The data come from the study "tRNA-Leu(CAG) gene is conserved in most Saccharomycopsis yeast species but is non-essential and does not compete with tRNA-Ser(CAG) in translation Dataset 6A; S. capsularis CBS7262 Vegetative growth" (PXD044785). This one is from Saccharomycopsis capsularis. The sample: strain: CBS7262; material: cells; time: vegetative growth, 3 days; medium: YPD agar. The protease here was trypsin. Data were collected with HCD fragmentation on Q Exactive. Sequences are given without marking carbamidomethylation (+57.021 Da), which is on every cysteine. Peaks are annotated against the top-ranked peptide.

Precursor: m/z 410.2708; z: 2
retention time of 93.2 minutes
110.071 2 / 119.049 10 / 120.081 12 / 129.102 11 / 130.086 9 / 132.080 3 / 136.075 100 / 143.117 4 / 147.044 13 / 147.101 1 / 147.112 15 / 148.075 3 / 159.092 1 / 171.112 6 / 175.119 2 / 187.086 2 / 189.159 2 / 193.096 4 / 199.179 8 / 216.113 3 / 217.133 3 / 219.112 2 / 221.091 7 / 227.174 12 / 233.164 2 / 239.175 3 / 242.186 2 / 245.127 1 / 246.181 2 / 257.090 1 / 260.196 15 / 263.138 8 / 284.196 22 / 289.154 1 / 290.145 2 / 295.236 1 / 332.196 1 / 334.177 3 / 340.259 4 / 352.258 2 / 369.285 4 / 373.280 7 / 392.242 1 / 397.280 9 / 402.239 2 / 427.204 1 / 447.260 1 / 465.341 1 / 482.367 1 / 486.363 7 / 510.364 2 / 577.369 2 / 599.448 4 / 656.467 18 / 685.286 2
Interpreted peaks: 129.102 y1-H2O | 130.086 y1-NH3 | 136.075 immonium Y | 143.117 internal-GI-CO | 147.112 y1 | 171.112 internal-GI | 193.096 a2 | 199.179 internal-IL-CO | 221.091 b2 | 227.174 internal-IL | 242.186 y2-H2O | 260.196 y2 | 284.196 internal-GIL | 334.177 b3 | 340.259 internal-ILL | 373.280 y3 | 397.280 internal-GILL | 447.260 b4 | 486.363 y4 | 599.448 y5 | 656.467 y6
Best candidate: YGILLLK (confidence 0.99)
Calculated mass: 818.5266 Da | Error: +0.6 ppm | Share of listed intensity explained: 73% | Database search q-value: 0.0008 | From protein: CCT-theta (DASC09_011280, A0AAV5QGB9) | Order not fixed by the main ion series: none